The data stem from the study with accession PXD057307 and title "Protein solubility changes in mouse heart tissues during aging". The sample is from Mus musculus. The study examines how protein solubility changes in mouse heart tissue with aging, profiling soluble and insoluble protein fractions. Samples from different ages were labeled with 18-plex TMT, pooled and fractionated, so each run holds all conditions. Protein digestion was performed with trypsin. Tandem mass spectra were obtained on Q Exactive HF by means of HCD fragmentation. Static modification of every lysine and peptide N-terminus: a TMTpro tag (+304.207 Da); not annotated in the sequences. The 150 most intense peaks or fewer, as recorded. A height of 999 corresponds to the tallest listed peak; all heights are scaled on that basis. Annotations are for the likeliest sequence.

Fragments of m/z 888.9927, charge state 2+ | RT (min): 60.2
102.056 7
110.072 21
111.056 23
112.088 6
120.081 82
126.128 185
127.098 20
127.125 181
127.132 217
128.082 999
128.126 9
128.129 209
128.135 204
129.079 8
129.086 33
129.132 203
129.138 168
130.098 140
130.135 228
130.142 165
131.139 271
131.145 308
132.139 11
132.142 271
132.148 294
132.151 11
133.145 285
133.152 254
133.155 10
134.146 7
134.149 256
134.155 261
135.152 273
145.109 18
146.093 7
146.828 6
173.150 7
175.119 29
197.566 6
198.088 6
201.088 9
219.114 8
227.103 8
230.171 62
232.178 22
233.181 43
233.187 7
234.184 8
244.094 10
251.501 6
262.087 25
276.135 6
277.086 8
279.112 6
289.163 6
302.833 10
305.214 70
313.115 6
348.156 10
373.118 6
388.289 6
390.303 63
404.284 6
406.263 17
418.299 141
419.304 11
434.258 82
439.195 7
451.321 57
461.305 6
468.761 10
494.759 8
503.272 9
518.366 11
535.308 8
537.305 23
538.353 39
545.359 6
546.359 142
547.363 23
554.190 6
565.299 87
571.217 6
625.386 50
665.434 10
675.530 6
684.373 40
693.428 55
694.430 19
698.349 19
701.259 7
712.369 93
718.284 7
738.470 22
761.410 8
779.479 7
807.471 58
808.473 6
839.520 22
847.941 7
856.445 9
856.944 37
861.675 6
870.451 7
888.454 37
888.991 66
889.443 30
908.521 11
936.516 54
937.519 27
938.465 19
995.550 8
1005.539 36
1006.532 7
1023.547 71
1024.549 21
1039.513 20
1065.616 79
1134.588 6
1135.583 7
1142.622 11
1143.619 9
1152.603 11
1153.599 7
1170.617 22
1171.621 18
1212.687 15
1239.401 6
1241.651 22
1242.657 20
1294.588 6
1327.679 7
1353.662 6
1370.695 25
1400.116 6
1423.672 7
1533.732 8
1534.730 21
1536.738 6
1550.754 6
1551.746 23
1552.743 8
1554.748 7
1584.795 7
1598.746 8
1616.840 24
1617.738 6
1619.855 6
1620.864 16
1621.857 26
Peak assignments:
451.321  y_1 +K
538.353  y_2 +S
625.386  y_3 +S
738.470  y_4 +L
839.520  y_5 +T
1065.616  y_7 +PE
1212.687  y_8 +F
434.258  b_1 +E
565.299  b_2 +M
712.369  b_3 +F
938.465  b_5 +PE
1039.513  b_6 +T
1152.603  b_7 +L
1134.588  b_7-H2O
406.263  a_1
537.305  a_2
684.373  a_3
888.991  prec++
102.056  immonium E
120.081  immonium F
305.214  intact tag
126.128  reporter
127.125  reporter
127.132  reporter
128.126  reporter
128.129  reporter
128.135  reporter
129.132  reporter
129.138  reporter
130.135  reporter
130.142  reporter
131.139  reporter
131.145  reporter
132.139  reporter
132.142  reporter
132.148  reporter
132.151  reporter
133.145  reporter
133.152  reporter
133.155  reporter
134.146  reporter
134.149  reporter
134.155  reporter
135.152  reporter
1135.583  b_7-H2O 13C
1153.599  b_7 13C
Rank 1: EMFPETLSSK
Estimated confidence: 99%
Next best: nothing close
Modifications: only the fixed ones
Formula: C67[13C]14H131N13[15N]4O24S
Calculated monoisotopic mass: 1775.9625 Da
Precursor error: +4.7 ppm
Bonds covered: 8 of 9
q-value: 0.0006
Protein match: ATP-binding cassette sub-family C member 9 (Abcc9, P70170)
Precursor neutral mass: 1775.971 Da
Stretches of unproven order: P4-E5